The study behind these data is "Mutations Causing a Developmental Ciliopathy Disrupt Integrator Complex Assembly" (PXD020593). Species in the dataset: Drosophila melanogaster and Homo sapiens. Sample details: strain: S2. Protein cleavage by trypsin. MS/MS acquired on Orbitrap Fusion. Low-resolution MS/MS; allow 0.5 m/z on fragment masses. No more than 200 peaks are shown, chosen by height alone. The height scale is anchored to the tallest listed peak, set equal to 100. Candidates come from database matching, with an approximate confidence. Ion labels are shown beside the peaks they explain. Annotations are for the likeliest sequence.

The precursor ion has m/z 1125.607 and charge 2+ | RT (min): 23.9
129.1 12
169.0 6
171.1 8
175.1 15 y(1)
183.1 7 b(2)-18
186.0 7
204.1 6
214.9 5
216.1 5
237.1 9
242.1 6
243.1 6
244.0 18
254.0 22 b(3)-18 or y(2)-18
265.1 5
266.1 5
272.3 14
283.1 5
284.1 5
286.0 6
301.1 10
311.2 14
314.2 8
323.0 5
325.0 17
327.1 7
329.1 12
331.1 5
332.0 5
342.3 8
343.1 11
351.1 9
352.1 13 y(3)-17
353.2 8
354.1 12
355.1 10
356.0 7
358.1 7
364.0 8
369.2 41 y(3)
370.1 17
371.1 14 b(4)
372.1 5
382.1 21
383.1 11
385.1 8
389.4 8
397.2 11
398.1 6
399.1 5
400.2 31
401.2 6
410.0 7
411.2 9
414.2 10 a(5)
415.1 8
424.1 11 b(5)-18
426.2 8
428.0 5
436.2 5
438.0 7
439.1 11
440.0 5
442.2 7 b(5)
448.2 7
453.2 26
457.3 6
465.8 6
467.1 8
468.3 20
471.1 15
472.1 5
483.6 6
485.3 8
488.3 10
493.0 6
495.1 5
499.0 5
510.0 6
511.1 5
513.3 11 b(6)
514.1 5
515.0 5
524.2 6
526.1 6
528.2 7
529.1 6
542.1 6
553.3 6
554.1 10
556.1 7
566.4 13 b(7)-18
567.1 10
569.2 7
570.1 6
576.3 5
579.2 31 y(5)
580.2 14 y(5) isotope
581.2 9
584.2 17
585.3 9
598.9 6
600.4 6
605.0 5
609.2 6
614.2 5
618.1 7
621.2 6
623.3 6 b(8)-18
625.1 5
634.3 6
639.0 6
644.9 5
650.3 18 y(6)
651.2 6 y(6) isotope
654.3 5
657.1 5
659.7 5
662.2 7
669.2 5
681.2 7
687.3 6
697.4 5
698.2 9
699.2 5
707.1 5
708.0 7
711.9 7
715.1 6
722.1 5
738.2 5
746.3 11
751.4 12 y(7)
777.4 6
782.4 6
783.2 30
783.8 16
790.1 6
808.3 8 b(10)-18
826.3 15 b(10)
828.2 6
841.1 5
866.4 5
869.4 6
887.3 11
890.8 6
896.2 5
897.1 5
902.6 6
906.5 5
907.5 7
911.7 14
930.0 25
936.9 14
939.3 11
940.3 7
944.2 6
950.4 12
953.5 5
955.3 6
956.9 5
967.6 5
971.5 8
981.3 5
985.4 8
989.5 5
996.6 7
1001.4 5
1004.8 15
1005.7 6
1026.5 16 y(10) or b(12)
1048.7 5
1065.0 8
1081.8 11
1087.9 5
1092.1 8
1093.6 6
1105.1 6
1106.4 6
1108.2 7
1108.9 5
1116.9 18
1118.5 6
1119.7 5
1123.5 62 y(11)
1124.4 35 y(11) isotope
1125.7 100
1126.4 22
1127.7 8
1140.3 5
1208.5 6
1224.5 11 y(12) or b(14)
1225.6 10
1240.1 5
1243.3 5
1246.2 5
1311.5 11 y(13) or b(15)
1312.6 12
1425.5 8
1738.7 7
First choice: LSAVAAAGGQLSTPSSTTAPLPPR
Conf.: very strong
Matched intensity: 21%
Backbone bonds with an ion: 10 of 23
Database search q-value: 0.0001